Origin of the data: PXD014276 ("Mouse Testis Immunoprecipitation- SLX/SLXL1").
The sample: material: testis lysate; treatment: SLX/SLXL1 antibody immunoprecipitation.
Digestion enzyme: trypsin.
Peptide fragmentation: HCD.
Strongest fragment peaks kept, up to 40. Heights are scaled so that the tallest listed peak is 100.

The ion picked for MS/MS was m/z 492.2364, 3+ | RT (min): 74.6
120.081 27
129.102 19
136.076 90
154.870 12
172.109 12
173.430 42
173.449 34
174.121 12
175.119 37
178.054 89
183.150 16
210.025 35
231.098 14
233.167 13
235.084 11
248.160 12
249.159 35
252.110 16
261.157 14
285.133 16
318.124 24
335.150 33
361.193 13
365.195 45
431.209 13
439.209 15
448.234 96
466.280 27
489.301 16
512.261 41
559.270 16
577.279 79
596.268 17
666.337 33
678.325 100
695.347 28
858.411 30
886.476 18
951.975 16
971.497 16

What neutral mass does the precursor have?
A neutral mass of 1473.687 Da follows from (m/z − 1.00728) × 3.

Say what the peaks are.
175.12 [y1 +R], 335.15 [y2 +C(cam)], 448.23 [y3 +I], 577.28 [y4 +E], 678.33 [y5 +T], 365.20 [b3 +INH], 512.26 [b4 +F], 666.34 [b6 +PG], 318.12 [y2-NH3], 431.21 [y3-NH3], 559.27 [y4-H2O], 231.10 [internal-TE], 252.11 [internal-NH], 285.13 [internal-HF], 439.21 [internal-HFPG], 120.08 [imm. F]

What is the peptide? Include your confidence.
  INHFPGMTEIC(cam)R, probability 99%

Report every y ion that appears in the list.
y1, y2, y3, y4 and y5.

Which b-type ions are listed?
b3, b4 and b6.

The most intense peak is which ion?
That's y5 at m/z 678.325, in other words the last 5 residues (TEICR), charge 1+.